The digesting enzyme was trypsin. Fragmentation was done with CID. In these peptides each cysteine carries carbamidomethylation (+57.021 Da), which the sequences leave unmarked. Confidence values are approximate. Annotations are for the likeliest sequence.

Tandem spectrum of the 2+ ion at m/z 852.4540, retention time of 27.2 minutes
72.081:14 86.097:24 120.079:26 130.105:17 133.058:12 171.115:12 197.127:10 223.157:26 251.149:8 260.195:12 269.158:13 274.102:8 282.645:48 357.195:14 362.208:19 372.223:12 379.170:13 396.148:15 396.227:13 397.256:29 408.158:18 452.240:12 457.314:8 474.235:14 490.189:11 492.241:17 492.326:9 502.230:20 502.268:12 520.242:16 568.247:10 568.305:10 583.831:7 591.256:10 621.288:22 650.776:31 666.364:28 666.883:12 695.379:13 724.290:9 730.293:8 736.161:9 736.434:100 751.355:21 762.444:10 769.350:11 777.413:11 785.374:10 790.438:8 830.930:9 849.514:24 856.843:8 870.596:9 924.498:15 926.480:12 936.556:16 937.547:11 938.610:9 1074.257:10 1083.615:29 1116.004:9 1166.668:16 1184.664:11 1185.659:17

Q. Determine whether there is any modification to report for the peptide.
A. No, nothing to report.

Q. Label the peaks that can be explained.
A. 260.195 -> y2 +LK; 397.256 -> y3 +H; 736.434 -> y6 +PEL; 849.514 -> y7 +I; 936.556 -> y8 +S; 1083.615 -> y9 +F; 1184.664 -> y10 +T; 666.364 -> y11++ +F; 520.242 -> b5; 621.288 -> b6 +T; 492.326 -> y4-H2O; 1166.668 -> y10-H2O; 583.831 -> y10-H2O++; 502.230 -> b5-H2O; 492.241 -> a5; 86.097 -> L/I immonium; 120.079 -> F immonium

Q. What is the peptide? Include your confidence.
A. LSDGFTFSIPELHLK (0.99)

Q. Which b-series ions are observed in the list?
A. b5 and b6.